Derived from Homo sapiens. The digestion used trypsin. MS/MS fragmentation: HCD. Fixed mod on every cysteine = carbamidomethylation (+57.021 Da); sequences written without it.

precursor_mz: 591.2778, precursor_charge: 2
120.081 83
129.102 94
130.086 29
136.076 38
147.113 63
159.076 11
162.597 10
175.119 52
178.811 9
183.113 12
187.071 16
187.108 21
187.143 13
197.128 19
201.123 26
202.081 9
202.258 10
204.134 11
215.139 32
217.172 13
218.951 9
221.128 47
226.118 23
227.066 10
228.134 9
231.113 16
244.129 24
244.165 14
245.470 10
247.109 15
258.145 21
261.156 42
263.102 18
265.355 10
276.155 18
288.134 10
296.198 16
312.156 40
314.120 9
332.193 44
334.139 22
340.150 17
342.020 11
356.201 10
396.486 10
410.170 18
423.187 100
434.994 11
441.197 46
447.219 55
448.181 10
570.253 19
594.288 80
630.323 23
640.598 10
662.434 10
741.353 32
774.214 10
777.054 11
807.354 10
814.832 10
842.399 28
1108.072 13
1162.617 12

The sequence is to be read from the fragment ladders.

With a charge of 2+, the precursor at m/z 591.2778 amounts to 1180.541 Da as a neutral molecule.

y series from the C-terminal end, starting value H2O + H+ (19.018):
y1 147.113: +128.095 = K
y2 261.156: +114.043 = N
y3 332.193: +71.037 = A
y4 447.219: +115.026 = D
y5 594.288: +147.069 = F
y6 741.353: +147.065 = F
y7 842.399: +101.046 = T
MH+ exceeds the last y ion by 339.15, corresponding to an unassigned stretch

b ions: N-terminus first, starting mass one proton (1.007):
b ion 227.066: +226.059 = an unassigned stretch
b ion 340.150: +113.084 = L/I
b ion 441.197: +101.047 = T

Combined: (226.059 Da)LTFFDANK. These steps give only the mass of each gap. L stands for leucine or isoleucine, which have the same mass.

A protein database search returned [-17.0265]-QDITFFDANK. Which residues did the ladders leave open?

226.059 = [-17.0265]-QD (calculated 226.059)
Peptide mass: 1180.540 Da (calculated).

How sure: confident
Fragment annotation:
* 120.081 = imm(F)
* 129.102 = y1-H2O
* 130.086 = y1-NH3
* 147.113 = y1
* 159.076 = internal DA-CO
* 187.071 = internal DA
* 187.143 = internal IT-CO
* 197.128 = internal IT-H2O
* 215.139 = internal IT
* 227.066 = b2
* 244.129 = y2-NH3
* 261.156 = y2
* 263.102 = internal FD
* 312.156 = a3
* 332.193 = y3
* 334.139 = internal FDA
* 340.150 = b3
* 410.170 = internal FFD
* 423.187 = b4-H2O
* 441.197 = b4
* 447.219 = y4
* 448.181 = internal FDAN
* 570.253 = b5-H2O
* 594.288 = y5
* 741.353 = y6
* 842.399 = y7